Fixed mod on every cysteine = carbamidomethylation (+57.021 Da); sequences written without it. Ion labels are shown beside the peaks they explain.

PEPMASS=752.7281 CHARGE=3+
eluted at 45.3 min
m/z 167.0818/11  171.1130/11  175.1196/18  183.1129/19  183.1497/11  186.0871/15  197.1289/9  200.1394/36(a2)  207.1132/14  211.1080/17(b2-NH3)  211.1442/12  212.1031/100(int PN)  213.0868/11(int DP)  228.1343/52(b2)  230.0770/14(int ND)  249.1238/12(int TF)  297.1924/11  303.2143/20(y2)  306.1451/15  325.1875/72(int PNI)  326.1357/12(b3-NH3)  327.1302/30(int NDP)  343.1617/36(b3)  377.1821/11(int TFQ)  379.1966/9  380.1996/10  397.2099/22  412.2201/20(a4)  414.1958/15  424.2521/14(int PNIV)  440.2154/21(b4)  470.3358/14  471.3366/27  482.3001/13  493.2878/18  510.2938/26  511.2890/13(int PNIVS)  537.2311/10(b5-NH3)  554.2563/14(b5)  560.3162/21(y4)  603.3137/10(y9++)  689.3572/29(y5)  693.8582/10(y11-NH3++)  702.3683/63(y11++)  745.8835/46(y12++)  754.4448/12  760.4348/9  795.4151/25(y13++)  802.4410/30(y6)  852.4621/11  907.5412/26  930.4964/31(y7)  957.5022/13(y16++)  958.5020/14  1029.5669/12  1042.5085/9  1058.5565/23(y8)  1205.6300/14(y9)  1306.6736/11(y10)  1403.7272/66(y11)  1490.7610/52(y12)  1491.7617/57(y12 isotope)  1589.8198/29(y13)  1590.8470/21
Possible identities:
- INDPNIVSPTFQQLEQERK (prob. 99%)
Monoisotopic mass: 2255.1546 Da
Mass error: +3.5 ppm
Intensity explained: 72%
Cleavages seen: 15 of 18
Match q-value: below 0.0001
Protein: UPF0182 protein OGH68_24340 (OGH68_24340, A0ABY6II32)
Location: 379-397
Species: Streptomyces peucetius
Observed mass: 2255.162 Da

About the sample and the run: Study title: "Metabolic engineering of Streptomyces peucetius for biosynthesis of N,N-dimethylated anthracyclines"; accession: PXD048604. Organism of origin: Streptomyces peucetius subsp. caesius. Protein cleavage by trypsin. Setup: Q Exactive HF, HCD.